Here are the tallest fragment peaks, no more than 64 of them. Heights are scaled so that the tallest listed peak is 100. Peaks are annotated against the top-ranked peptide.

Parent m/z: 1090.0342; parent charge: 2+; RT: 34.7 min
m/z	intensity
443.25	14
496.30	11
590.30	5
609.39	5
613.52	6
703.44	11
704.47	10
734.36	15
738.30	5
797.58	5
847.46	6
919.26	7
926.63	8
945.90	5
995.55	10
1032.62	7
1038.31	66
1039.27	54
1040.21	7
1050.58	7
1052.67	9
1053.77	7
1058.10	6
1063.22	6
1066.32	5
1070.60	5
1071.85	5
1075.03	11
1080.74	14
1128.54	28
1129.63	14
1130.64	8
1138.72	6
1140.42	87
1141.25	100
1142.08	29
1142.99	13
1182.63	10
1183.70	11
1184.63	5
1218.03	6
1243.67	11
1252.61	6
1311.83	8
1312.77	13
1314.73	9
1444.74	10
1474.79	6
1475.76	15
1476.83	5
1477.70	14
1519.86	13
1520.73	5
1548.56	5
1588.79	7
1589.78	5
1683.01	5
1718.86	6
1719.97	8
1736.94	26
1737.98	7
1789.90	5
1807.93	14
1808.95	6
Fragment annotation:
443.25,y4
613.52,y6
797.58,y8
1128.54,y11
1243.67,y12
1519.86,y14
1719.97,y16
1736.94,b16
1807.93,b17
1477.70,b13-H2O
1718.86,b16-H2O
1789.90,b17-H2O
1129.63,y11 M+1
1520.73,y14 M+1
1737.98,b16 M+1
1808.95,b17 M+1
Candidate peptides:
- C[+57.0215]GEISIYLDESDLAGIAPQK	good, 90%
Modified residues: carbamidomethylation on C1; Elemental formula: C94H151N23O34S; Error: +1.1 ppm; Cleavages seen: 8 of 19; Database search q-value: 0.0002; Source protein: Nucleic acid-binding protein (B2M23_09530, A0AAC9QUE9); Protein positions: 49-68; Protein's organism: Eubacterium limosum; Precursor neutral mass: 2178.054 Da; Residues whose order the peaks leave open: C1-I4, S5-I6, Y7-L8, E10-D12, L13-A14, G15-I16, P18-K20

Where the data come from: The sample is from Eubacterium limosum. Proteins were digested with trypsin. The measurements were made on Orbitrap Fusion. Fragments were measured at unit resolution, so match them within 0.5 m/z.